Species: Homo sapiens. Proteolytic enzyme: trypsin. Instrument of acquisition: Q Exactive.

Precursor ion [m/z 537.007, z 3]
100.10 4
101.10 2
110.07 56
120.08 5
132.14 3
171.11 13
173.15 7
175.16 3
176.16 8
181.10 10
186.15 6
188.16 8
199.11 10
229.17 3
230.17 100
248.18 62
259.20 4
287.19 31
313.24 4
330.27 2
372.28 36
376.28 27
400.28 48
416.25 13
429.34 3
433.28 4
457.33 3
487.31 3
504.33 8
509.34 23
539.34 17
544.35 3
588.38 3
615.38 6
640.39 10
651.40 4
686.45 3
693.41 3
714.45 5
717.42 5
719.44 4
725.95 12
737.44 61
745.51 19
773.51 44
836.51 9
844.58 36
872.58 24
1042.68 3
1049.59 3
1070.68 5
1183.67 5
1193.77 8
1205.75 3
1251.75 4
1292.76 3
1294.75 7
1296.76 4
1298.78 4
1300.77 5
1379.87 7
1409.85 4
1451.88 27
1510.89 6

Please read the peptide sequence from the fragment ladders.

Converting the precursor at m/z 537.007 (3+) to neutral mass gives 1607.999 Da.

y ions in order from the C-terminus, measured from water plus a proton (19.018):
y1 376.28: +357.26 = K(+229.16)
y2 539.34: +163.06 = Y
y3 640.39: +101.05 = T
y4 737.44: +97.05 = P
y5 836.51: +99.07 = V
y6 1193.77: +357.26 = K(+229.16)
Taking the last y ion from MH+ leaves 415.24 = W with the terminal +229.16

b series from the N-terminal end, starting value H+ (1.007):
b1 416.25: +415.24 = W with the terminal +229.16
b2 773.51: +357.26 = K(+229.16)
b3 872.58: +99.07 = V
b5 1070.68: +198.10 = a mass that would fit P + T
Delta (MH+ - H2O - last b): 520.32 = a mass that would fit K(+229.16) + Y

We match the spectrum to (+229.16)-WK(+229.16)VPTYK(+229.16), calculated mass 1608.001 Da.

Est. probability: 99%
Peak identities: y1 +K(+229.16) 376.28, y2 +Y 539.34, y3 +T 640.39, y4 +P 737.44, y5 +V 836.51, y6 +K(+229.16) 1193.77, b1 +(+229.16)-W 416.25, b2 +K(+229.16) 773.51, b3 +V 872.58, b5 +PT 1070.68, y6-H2O^2 588.38, a2 745.51, a3 844.58, a5 1042.68, cleaved tag 230.17